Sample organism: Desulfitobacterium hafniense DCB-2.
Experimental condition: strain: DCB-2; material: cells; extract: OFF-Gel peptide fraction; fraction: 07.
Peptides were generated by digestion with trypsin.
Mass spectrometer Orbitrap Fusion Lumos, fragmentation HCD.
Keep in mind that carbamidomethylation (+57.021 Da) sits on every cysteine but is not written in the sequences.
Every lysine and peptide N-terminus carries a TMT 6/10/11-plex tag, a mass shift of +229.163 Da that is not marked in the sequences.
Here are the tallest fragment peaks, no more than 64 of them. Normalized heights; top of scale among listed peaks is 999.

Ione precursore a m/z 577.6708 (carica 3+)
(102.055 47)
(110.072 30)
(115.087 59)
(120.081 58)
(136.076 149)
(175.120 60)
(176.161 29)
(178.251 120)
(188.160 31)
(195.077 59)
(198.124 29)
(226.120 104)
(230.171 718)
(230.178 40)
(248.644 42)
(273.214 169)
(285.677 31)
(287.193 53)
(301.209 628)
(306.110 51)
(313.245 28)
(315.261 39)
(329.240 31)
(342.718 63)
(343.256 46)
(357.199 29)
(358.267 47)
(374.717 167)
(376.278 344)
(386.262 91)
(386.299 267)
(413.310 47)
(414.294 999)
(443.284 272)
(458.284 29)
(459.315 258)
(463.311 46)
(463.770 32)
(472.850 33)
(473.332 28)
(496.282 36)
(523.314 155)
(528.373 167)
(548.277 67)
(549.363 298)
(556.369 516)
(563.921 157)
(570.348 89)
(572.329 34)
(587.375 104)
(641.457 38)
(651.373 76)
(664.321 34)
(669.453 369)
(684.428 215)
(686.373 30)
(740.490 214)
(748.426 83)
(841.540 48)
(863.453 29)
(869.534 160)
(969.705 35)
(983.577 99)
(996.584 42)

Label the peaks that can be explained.
376.278 (y1 +K); 523.314 (y2 +M(ox)); 651.373 (y3 +Q); 748.426 (y4 +P); 374.717 (y4^2); 287.193 (b1 +G); 386.262 (b2 +V); 443.284 (b3 +G); 556.369 (b4 +I); 669.453 (b5 +L); 740.490 (b6 +A); 869.534 (b7 +E); 983.577 (b8 +N); 459.315 (y2-CH4SO); 587.375 (y3-CH4SO); 684.428 (y4-CH4SO); 342.718 (y4-CH4SO^2); 358.267 (a2); 528.373 (a4); 641.457 (a5); 841.540 (a7); 102.055 (Imm-E); 230.171 (tag ion)

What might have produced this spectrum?
GVGILAENPQM(ox)K
How sure: secure, 99%
Alternatives: none found

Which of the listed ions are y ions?
y1, y2, y3 and y4.